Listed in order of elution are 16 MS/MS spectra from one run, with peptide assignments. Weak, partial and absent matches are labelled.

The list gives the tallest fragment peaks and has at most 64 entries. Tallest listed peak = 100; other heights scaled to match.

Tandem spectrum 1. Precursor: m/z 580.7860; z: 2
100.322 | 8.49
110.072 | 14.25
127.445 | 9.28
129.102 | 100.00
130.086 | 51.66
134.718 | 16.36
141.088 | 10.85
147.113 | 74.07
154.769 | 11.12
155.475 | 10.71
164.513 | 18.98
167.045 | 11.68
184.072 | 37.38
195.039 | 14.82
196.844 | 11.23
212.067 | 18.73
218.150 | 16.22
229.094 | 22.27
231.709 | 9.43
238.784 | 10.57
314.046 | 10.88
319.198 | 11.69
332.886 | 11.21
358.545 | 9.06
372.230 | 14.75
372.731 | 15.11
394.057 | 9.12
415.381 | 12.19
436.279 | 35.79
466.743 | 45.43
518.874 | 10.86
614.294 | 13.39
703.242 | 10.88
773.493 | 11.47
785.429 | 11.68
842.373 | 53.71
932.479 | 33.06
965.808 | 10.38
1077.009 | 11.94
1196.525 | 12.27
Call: NNPSRGTDTAK, probability 85%
Chemical formula: C45H77N17O19 | Theoretical neutral mass: 1159.5582 Da | Share of listed intensity explained: 53% | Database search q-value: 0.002
Peak assignments:
100.322 | 8.49 (n/a)
110.072 | 14.25 (n/a)
127.445 | 9.28 (n/a)
129.102 | 100.00 (y1-18)
130.086 | 51.66 (y1-17)
134.718 | 16.36 (n/a)
141.088 | 10.85 (n/a)
147.113 | 74.07 (y1)
154.769 | 11.12 (n/a)
155.475 | 10.71 (n/a)
164.513 | 18.98 (n/a)
167.045 | 11.68 (n/a)
184.072 | 37.38 (n/a)
195.039 | 14.82 (n/a)
196.844 | 11.23 (n/a)
212.067 | 18.73 (b2-17)
218.150 | 16.22 (y2)
229.094 | 22.27 (b2)
231.709 | 9.43 (n/a)
238.784 | 10.57 (n/a)
314.046 | 10.88 (n/a)
319.198 | 11.69 (y3)
332.886 | 11.21 (n/a)
358.545 | 9.06 (n/a)
372.230 | 14.75 (n/a)
372.731 | 15.11 (n/a)
394.057 | 9.12 (n/a)
415.381 | 12.19 (n/a)
436.279 | 35.79 (n/a)
466.743 | 45.43 (y9(2+))
518.874 | 10.86 (n/a)
614.294 | 13.39 (internal-PSRGTD)
703.242 | 10.88 (n/a)
773.493 | 11.47 (n/a)
785.429 | 11.68 (n/a)
842.373 | 53.71 (b8)
932.479 | 33.06 (y9)
965.808 | 10.38 (n/a)
1077.009 | 11.94 (n/a)
1196.525 | 12.27 (n/a)

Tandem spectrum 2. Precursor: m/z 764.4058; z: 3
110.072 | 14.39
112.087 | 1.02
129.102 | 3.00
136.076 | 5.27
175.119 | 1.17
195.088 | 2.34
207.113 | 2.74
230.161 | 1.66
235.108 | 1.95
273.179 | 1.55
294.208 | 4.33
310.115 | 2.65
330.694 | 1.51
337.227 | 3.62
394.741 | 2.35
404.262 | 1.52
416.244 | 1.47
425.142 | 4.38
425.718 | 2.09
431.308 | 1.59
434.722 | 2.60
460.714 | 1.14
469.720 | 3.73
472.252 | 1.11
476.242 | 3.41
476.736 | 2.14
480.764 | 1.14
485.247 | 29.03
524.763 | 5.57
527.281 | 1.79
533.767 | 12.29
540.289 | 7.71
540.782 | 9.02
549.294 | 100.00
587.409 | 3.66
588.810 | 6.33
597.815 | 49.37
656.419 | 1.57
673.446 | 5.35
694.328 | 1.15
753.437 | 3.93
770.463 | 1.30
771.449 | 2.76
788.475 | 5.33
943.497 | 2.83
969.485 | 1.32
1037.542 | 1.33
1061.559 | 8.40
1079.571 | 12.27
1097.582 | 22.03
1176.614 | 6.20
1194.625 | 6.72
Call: unidentified

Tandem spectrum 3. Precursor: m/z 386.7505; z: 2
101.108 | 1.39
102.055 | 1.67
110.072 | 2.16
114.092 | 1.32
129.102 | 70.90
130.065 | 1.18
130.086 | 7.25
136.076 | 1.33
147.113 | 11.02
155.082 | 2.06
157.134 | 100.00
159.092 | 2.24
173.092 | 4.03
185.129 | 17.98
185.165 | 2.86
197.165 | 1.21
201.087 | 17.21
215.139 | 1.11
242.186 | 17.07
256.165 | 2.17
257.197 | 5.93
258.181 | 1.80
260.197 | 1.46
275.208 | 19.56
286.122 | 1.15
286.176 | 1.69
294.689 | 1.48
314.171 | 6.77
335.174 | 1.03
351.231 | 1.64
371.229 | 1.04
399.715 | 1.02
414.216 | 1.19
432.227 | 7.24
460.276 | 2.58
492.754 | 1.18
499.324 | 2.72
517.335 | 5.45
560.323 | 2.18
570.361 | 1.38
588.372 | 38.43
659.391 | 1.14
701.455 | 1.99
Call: AIAEIKK, probability 80%
Peak assignments:
101.108 | 1.39 (imm. K)
102.055 | 1.67 (imm. E)
110.072 | 2.16 (n/a)
114.092 | 1.32 (n/a)
129.102 | 70.90 (y1-18)
130.065 | 1.18 (n/a)
130.086 | 7.25 (y1-17)
136.076 | 1.33 (n/a)
147.113 | 11.02 (y1)
155.082 | 2.06 (n/a)
157.134 | 100.00 (a2)
159.092 | 2.24 (n/a)
173.092 | 4.03 (internal-AE-28)
185.129 | 17.98 (b2)
185.165 | 2.86 (n/a)
197.165 | 1.21 (n/a)
201.087 | 17.21 (internal-AE)
215.139 | 1.11 (n/a)
242.186 | 17.07 (internal-IK)
256.165 | 2.17 (b3)
257.197 | 5.93 (y2-18)
258.181 | 1.80 (y2-17)
260.197 | 1.46 (n/a)
275.208 | 19.56 (y2)
286.122 | 1.15 (n/a)
286.176 | 1.69 (y5-17(2+))
294.689 | 1.48 (y5(2+))
314.171 | 6.77 (internal-IAE)
335.174 | 1.03 (n/a)
351.231 | 1.64 (y6(2+))
371.229 | 1.04 (internal-EIK)
399.715 | 1.02 (n/a)
414.216 | 1.19 (n/a)
432.227 | 7.24 (n/a)
460.276 | 2.58 (n/a)
492.754 | 1.18 (n/a)
499.324 | 2.72 (y4-18)
517.335 | 5.45 (y4)
560.323 | 2.18 (n/a)
570.361 | 1.38 (y5-18)
588.372 | 38.43 (y5)
659.391 | 1.14 (n/a)
701.455 | 1.99 (y6)

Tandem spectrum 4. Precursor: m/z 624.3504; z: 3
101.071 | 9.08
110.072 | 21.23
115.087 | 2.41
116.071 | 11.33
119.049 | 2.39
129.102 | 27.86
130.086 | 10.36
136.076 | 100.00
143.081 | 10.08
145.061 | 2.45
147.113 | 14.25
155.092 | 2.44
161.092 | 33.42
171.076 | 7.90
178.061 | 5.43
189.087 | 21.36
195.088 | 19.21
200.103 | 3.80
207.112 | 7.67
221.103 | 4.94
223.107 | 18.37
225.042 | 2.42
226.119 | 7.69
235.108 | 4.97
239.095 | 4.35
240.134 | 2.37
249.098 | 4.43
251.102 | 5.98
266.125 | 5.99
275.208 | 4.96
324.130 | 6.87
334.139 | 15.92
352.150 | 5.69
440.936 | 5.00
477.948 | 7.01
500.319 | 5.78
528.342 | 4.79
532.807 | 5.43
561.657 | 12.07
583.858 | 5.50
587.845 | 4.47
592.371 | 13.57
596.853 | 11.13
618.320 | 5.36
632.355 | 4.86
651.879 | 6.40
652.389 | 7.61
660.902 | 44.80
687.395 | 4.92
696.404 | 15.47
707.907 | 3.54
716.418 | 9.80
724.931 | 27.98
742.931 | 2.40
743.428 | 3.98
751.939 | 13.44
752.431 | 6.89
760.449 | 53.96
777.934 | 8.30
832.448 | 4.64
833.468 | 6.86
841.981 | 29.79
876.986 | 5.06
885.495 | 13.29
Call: unidentified

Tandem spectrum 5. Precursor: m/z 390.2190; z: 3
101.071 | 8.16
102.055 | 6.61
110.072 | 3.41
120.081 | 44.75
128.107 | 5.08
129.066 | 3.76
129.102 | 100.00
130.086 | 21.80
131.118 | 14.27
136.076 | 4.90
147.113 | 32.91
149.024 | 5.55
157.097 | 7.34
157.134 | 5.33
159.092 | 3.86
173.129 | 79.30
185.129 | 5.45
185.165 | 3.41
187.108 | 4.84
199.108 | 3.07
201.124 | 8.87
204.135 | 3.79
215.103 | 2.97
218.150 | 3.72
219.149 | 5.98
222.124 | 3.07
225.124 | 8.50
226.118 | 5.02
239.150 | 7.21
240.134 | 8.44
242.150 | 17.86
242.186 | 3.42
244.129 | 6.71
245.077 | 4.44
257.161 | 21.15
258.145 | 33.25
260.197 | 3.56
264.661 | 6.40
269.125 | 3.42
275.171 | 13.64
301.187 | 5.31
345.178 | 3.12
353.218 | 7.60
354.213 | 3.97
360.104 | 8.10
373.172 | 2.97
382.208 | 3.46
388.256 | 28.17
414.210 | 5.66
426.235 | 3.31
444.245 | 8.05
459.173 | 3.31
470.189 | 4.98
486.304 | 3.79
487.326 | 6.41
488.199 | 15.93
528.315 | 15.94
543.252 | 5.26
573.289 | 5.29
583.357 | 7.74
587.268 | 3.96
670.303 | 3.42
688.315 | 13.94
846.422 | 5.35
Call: none found

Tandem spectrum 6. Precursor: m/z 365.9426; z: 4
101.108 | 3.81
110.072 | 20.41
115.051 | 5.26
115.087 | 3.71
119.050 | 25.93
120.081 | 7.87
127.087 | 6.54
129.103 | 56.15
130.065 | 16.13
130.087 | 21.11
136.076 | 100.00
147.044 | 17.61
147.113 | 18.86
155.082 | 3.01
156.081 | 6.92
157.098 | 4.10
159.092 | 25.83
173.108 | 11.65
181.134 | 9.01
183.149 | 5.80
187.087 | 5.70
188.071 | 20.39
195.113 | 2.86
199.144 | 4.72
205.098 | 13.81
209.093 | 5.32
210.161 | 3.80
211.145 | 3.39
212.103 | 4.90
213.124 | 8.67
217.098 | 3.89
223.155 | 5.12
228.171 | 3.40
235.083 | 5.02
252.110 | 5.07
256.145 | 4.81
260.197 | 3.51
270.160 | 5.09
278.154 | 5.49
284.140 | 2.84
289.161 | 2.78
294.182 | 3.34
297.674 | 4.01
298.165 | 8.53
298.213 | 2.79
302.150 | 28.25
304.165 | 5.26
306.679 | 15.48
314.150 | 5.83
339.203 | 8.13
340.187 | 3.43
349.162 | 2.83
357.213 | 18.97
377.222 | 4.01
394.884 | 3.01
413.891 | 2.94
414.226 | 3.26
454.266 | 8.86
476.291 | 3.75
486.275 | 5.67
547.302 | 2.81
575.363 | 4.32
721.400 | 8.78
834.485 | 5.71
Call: unassigned

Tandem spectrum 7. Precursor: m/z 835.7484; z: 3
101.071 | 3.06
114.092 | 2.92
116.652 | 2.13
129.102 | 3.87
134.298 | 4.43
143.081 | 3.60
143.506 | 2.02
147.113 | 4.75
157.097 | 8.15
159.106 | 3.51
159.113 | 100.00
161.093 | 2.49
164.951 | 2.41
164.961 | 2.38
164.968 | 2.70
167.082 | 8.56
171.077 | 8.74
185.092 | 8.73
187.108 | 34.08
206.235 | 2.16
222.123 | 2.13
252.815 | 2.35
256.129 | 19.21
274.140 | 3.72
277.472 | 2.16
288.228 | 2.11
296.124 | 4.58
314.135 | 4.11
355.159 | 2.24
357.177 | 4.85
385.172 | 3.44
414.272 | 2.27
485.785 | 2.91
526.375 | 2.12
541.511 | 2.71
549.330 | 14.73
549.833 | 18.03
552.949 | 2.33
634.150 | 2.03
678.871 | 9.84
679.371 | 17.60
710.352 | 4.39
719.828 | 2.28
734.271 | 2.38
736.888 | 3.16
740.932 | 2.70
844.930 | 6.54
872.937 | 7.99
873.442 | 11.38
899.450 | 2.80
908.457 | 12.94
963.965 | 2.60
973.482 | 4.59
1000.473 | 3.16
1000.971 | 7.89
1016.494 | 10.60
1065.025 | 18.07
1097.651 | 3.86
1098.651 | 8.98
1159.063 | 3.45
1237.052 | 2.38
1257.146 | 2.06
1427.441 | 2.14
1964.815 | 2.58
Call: unknown

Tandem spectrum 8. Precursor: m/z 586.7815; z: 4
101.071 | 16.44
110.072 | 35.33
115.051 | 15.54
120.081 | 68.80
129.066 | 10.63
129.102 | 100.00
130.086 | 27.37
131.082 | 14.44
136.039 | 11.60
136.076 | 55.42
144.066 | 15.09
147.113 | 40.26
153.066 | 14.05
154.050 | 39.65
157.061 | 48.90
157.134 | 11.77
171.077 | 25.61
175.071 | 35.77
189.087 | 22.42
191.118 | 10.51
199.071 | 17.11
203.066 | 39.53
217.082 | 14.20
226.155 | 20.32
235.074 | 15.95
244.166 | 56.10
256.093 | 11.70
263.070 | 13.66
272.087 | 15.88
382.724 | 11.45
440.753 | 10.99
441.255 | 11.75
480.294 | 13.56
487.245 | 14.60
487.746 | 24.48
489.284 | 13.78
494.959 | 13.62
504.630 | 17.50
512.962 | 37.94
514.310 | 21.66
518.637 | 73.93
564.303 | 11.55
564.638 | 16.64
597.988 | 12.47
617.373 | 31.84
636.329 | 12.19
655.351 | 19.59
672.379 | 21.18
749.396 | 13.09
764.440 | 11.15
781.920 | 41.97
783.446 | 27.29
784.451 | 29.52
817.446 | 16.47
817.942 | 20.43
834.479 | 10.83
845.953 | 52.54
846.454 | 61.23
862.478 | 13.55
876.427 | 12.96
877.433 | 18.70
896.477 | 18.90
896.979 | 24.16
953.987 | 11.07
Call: unknown

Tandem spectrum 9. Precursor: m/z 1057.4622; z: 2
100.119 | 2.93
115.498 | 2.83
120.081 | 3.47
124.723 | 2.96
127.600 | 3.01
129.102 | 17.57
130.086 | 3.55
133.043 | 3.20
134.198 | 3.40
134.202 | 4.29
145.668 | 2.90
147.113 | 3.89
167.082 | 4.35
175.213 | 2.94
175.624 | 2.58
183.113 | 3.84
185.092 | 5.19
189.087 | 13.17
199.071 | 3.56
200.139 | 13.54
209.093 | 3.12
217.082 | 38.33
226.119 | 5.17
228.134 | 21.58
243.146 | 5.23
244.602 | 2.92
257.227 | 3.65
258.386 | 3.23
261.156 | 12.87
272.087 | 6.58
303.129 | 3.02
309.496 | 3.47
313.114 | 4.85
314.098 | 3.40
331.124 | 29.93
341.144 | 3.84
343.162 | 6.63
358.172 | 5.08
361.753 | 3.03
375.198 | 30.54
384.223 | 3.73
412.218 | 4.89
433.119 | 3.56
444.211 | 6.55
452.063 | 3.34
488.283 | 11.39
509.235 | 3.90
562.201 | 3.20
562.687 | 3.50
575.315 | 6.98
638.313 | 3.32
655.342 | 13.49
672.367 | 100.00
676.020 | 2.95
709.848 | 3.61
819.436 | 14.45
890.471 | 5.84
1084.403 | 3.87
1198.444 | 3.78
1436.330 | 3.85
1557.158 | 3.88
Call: unidentified

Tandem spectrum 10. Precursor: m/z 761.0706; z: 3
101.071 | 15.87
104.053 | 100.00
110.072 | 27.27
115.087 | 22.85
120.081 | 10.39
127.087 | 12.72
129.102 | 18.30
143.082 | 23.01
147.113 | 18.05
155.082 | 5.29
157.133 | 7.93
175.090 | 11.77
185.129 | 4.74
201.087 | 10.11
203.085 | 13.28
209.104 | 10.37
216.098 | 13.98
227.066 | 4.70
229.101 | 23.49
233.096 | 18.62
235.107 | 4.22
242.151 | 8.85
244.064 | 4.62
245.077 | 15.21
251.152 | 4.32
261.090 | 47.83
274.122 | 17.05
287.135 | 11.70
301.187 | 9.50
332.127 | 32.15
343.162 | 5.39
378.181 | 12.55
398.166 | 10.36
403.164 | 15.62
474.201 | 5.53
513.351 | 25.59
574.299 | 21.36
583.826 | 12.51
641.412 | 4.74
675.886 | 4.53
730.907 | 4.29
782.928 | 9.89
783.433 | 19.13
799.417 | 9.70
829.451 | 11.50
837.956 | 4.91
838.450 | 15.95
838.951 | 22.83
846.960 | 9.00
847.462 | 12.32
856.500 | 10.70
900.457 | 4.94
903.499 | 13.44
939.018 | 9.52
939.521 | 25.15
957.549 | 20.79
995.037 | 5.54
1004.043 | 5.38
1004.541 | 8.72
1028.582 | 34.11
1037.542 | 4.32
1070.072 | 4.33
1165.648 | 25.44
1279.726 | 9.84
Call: no confident match

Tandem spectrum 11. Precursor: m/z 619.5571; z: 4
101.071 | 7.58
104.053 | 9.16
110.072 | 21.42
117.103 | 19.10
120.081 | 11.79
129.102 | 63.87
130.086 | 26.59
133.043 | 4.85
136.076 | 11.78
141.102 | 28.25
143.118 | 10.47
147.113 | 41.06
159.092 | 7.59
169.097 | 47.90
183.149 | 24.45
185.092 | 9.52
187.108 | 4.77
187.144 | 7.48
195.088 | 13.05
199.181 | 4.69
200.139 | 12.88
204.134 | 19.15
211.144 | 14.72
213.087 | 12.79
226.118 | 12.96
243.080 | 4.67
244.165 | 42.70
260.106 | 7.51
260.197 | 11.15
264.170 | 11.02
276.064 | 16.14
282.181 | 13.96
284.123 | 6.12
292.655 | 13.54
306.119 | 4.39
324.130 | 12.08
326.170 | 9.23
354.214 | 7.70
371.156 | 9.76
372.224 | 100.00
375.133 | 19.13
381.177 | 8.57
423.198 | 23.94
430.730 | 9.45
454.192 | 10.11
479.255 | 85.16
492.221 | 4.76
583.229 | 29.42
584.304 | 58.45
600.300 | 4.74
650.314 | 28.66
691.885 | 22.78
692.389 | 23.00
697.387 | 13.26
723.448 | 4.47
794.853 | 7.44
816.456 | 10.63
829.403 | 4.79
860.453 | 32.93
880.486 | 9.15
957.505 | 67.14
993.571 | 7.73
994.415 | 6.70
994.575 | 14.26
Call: unassigned

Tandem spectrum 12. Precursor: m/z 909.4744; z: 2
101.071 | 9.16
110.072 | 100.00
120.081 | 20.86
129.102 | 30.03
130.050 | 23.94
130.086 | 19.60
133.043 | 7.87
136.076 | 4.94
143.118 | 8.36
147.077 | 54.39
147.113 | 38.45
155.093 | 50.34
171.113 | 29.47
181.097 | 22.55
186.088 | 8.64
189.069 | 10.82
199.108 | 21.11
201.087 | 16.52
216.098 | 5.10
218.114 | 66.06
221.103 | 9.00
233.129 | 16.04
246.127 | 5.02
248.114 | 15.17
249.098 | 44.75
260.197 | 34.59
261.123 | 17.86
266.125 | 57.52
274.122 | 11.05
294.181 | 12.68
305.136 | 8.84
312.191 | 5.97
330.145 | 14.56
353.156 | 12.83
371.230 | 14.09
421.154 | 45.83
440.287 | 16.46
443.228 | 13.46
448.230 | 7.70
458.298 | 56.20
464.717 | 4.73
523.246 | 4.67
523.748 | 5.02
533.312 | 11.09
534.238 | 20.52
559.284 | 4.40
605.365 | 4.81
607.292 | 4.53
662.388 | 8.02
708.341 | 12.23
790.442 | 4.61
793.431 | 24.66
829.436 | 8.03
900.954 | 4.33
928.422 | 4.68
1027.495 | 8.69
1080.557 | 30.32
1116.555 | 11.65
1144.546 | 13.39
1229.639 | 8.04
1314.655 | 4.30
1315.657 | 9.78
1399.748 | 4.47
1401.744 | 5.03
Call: unassigned

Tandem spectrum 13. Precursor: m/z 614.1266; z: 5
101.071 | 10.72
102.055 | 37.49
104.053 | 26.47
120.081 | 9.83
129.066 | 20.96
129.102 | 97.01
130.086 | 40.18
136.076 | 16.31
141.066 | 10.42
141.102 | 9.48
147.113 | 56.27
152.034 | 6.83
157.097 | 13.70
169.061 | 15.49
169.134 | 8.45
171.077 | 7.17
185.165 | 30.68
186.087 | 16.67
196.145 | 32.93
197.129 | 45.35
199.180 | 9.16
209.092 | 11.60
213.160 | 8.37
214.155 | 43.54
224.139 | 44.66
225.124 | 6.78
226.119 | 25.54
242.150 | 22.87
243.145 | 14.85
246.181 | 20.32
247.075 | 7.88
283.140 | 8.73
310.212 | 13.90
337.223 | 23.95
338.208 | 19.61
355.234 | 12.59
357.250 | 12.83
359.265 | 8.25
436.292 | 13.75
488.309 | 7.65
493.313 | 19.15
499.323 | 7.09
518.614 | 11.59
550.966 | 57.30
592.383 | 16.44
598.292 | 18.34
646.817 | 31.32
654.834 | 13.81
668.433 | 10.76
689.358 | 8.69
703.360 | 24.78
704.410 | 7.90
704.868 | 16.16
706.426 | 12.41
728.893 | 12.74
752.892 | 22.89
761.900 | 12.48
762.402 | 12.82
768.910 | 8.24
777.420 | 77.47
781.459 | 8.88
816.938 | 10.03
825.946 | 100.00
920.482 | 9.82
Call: none found

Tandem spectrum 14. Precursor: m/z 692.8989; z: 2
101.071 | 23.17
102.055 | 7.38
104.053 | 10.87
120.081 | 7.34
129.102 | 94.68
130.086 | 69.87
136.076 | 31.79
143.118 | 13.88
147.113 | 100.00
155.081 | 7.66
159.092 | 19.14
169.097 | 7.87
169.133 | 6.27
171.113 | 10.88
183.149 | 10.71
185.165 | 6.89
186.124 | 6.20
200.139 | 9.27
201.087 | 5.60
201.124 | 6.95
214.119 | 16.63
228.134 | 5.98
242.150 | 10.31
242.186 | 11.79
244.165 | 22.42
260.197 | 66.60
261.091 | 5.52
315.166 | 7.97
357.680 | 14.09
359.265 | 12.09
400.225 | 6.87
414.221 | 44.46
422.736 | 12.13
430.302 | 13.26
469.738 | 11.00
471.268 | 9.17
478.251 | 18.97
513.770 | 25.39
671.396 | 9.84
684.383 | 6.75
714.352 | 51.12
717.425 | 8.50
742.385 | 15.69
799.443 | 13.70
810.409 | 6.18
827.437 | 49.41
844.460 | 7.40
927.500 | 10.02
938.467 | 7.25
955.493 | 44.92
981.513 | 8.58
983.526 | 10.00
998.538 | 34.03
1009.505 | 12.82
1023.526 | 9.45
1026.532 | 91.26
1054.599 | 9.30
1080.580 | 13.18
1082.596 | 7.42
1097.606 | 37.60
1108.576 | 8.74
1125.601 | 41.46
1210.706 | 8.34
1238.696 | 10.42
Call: KDEALARQAAALK, probability 30%
Peak assignments:
101.071 | 23.17 (imm. Q)
102.055 | 7.38 (imm. E)
104.053 | 10.87 (n/a)
120.081 | 7.34 (n/a)
129.102 | 94.68 (y1-18)
130.086 | 69.87 (y1-17)
136.076 | 31.79 (n/a)
143.118 | 13.88 (n/a)
147.113 | 100.00 (y1)
155.081 | 7.66 (n/a)
159.092 | 19.14 (n/a)
169.097 | 7.87 (n/a)
169.133 | 6.27 (n/a)
171.113 | 10.88 (n/a)
183.149 | 10.71 (n/a)
185.165 | 6.89 (n/a)
186.124 | 6.20 (n/a)
200.139 | 9.27 (n/a)
201.087 | 5.60 (n/a)
201.124 | 6.95 (n/a)
214.119 | 16.63 (internal-AAA)
228.134 | 5.98 (n/a)
242.150 | 10.31 (n/a)
242.186 | 11.79 (y2-18)
244.165 | 22.42 (n/a)
260.197 | 66.60 (y2)
261.091 | 5.52 (n/a)
315.166 | 7.97 (n/a)
357.680 | 14.09 (n/a)
359.265 | 12.09 (n/a)
400.225 | 6.87 (n/a)
414.221 | 44.46 (n/a)
422.736 | 12.13 (n/a)
430.302 | 13.26 (n/a)
469.738 | 11.00 (n/a)
471.268 | 9.17 (n/a)
478.251 | 18.97 (n/a)
513.770 | 25.39 (n/a)
671.396 | 9.84 (n/a)
684.383 | 6.75 (prec-17(2+))
714.352 | 51.12 (n/a)
717.425 | 8.50 (n/a)
742.385 | 15.69 (n/a)
799.443 | 13.70 (n/a)
810.409 | 6.18 (n/a)
827.437 | 49.41 (n/a)
844.460 | 7.40 (n/a)
927.500 | 10.02 (n/a)
938.467 | 7.25 (n/a)
955.493 | 44.92 (n/a)
981.513 | 8.58 (n/a)
983.526 | 10.00 (b9)
998.538 | 34.03 (n/a)
1009.505 | 12.82 (n/a)
1023.526 | 9.45 (n/a)
1026.532 | 91.26 (n/a)
1054.599 | 9.30 (n/a)
1080.580 | 13.18 (n/a)
1082.596 | 7.42 (n/a)
1097.606 | 37.60 (a11)
1108.576 | 8.74 (b11-17)
1125.601 | 41.46 (b11)
1210.706 | 8.34 (n/a)
1238.696 | 10.42 (b12)

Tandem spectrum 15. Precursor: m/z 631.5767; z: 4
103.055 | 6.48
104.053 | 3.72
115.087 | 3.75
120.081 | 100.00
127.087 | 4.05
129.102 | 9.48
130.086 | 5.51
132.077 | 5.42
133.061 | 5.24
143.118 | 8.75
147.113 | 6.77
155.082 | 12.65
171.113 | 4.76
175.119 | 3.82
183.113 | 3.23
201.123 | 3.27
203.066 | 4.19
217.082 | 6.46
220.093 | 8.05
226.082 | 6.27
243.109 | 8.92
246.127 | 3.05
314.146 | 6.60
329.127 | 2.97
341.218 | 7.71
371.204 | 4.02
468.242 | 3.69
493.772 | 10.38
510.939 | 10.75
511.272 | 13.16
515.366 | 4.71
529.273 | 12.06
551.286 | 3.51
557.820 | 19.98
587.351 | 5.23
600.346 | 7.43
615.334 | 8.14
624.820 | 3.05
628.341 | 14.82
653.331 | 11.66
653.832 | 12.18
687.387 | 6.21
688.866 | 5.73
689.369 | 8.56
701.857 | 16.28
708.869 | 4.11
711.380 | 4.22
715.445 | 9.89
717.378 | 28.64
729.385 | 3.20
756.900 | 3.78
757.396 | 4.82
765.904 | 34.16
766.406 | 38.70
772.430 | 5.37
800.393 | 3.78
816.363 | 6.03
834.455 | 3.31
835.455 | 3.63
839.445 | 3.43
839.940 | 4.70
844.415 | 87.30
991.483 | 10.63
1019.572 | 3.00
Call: no peptide assigned

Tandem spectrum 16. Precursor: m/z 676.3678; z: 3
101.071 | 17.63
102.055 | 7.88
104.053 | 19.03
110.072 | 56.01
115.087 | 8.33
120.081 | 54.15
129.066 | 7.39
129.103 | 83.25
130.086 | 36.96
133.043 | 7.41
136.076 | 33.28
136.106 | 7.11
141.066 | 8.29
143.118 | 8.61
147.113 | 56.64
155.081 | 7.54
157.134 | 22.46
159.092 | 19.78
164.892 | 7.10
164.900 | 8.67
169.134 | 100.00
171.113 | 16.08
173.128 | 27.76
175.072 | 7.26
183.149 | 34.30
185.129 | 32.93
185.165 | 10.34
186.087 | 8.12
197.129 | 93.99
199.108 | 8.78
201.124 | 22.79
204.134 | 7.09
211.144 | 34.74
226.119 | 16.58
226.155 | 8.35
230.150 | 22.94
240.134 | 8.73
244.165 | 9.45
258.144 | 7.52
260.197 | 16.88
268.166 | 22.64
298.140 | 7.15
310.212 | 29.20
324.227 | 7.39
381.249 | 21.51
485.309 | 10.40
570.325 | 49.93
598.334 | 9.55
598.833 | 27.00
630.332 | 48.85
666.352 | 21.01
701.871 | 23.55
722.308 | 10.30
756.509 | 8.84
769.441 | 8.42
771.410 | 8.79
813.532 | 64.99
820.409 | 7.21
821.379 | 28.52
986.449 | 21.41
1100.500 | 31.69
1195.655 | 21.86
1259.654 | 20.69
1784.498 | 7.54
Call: no reliable match

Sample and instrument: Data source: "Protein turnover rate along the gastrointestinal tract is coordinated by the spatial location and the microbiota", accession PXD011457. The origin of the sample is Mus musculus. Recorded for this sample: fraction: SAX fraction pH 11. Protein digestion was performed with trypsin. Ions fragmented via HCD.